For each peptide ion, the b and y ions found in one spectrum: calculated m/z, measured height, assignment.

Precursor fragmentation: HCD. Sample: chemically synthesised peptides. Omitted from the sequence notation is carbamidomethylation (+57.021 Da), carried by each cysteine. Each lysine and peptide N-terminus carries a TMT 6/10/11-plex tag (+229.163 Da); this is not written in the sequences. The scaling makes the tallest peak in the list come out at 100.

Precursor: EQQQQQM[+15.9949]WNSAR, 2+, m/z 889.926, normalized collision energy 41
[175.119] 82 [y1]
[246.156] 24 [y2]
[333.188] 21 [y3]
[359.213] 100 [b1]
[447.231] 24 [y4]
[487.271] 83 [b2]
[615.330] 71 [b3]
[633.310] 39 [y5]
[743.389] 76 [b4]
[871.447] 75 [b5]
[999.506] 54 [b6]
[1146.541] 2 [b7]

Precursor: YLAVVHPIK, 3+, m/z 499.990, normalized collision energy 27
[293.710] 36 [y3++]
[362.239] 19 [y4++]
[376.276] 13 [y1]
[393.234] 1 [b1]
[411.774] 1 [y5++]
[456.779] 47 [b6++]
[489.360] 9 [y2]
[505.305] 2 [b7++]
[506.318] 1 [b2]
[561.847] 2 [b8++]
[577.355] 7 [b3]
[586.413] 100 [y3]
[676.423] 25 [b4]
[723.471] 4 [y4]
[775.492] 64 [b5]
[912.550] 10 [b6]

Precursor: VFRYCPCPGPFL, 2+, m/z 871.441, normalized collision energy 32
[279.170] 15 [y2]
[329.239] 22 [b1]
[376.223] 58 [y3]
[433.245] 16 [y4]
[526.781] 7 [b6++]
[530.297] 100 [y5]
[606.796] 60 [b7++]
[632.408] 9 [b3]
[655.323] 15 [b8++]
[683.833] 97 [b9++]
[732.360] 22 [b10++]
[787.381] 11 [y7]
[805.894] 66 [b11++]
[955.502] 23 [b5]
[1212.586] 45 [b7]
[1366.660] 23 [b9]
[1413.644] 12 [y11]

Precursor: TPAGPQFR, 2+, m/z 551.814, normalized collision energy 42
[175.119] 74 [y1]
[322.187] 13 [y2]
[331.218] 100 [b1]
[386.709] 3 [y7++]
[428.271] 1 [b2]
[450.246] 2 [y3]
[499.308] 27 [b3]
[547.299] 9 [y4]
[556.329] 89 [b4]
[604.320] 15 [y5]
[653.382] 1 [b5]
[675.357] 11 [y6]
[772.410] 68 [y7]
[781.441] 12 [b6]

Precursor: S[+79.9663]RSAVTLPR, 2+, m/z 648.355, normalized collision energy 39
[175.119] 100 [y1]
[272.172] 72 [y2]
[293.190] 3 [y5++]
[356.173] 3 [b4++]
[385.256] 19 [y3]
[397.169] 5 [b1]
[405.707] 4 [b5++]
[486.303] 23 [y4]
[585.372] 35 [y5]
[656.409] 21 [y6]
[743.441] 52 [y7]

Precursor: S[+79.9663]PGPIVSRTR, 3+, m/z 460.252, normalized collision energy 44
[175.119] 100 [y1]
[260.154] 5 [y4++]
[276.167] 16 [y2]
[309.688] 6 [y5++]
[366.230] 3 [y6++]
[397.169] 37 [b1]
[414.756] 25 [y7++]
[432.268] 6 [y3]
[443.267] 31 [y8++]
[491.793] 56 [y9++]
[519.300] 15 [y4]
[551.243] 52 [b3]
[618.368] 16 [y5]
[731.452] 5 [y6]
[828.505] 4 [y7]
[885.526] 9 [y8]

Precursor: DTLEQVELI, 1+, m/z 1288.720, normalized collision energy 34
[345.197] 20 [b1]
[446.245] 30 [b2]
[559.329] 29 [b3]
[688.371] 68 [b4]
[816.430] 100 [b5]
[915.498] 49 [b6]
[1044.541] 65 [b7]
[1157.625] 20 [b8]

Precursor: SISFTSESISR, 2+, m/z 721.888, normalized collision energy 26
[175.119] 75 [y1]
[317.202] 50 [b1]
[430.286] 50 [b2]
[462.267] 100 [y4]
[664.387] 25 [b4]
[765.434] 25 [b5]
[852.466] 25 [b6]
[981.509] 100 [b7]
[1013.490] 100 [y9]
[1068.541] 50 [b8]
[1126.574] 50 [y10]
[1268.657] 25 [b10]